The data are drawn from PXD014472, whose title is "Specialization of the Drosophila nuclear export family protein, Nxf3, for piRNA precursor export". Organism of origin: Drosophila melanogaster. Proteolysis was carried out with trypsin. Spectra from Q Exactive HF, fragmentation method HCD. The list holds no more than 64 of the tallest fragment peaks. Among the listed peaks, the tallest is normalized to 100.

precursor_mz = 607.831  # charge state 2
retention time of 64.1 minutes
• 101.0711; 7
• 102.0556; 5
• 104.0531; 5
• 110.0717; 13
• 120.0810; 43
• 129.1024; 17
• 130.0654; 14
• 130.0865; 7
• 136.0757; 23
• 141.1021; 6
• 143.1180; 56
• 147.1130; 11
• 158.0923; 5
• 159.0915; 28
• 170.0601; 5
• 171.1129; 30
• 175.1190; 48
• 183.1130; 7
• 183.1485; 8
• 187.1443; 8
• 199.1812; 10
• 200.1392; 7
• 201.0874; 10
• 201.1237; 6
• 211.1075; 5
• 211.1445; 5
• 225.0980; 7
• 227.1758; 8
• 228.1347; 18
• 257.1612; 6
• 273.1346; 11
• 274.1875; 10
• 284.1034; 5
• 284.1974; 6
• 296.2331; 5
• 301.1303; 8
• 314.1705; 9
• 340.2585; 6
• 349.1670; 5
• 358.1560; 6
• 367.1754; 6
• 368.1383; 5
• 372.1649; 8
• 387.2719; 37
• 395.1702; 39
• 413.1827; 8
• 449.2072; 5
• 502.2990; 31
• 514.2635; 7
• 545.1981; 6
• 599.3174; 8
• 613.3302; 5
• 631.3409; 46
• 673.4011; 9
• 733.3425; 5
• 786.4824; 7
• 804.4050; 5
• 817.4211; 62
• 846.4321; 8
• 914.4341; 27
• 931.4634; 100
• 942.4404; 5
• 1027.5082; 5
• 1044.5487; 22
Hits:
#1 GLINWEDIVR 99%
Source protein: GH11113p (Galk, Q95U34); Residues: 281-290; Measured neutral mass: 1213.647 Da
Annotated peaks: 175.1190 (y1 +R) | 274.1875 (y2 +V) | 387.2719 (y3 +I) | 502.2990 (y4 +D) | 631.3409 (y5 +E) | 817.4211 (y6 +W) | 931.4634 (y7 +N) | 1044.5487 (y8 +I) | 171.1129 (b2 +GL) | 284.1974 (b3 +I) | 158.0923 (y1-NH3) | 257.1612 (y2-NH3) | 613.3302 (y5-H2O) | 914.4341 (y7-NH3) | 514.2635 (y8-NH3++) | 143.1180 (a2) | 599.3174 (parent-NH3++) | 199.1812 (int LI-CO) | 200.1392 (int IN-CO) | 227.1758 (int LI) | 228.1347 (int IN) | 273.1346 (int NW-CO) | 301.1303 (int NW) | 545.1981 (int NWED) | 102.0556 (Imm-E) | 159.0915 (Imm-W)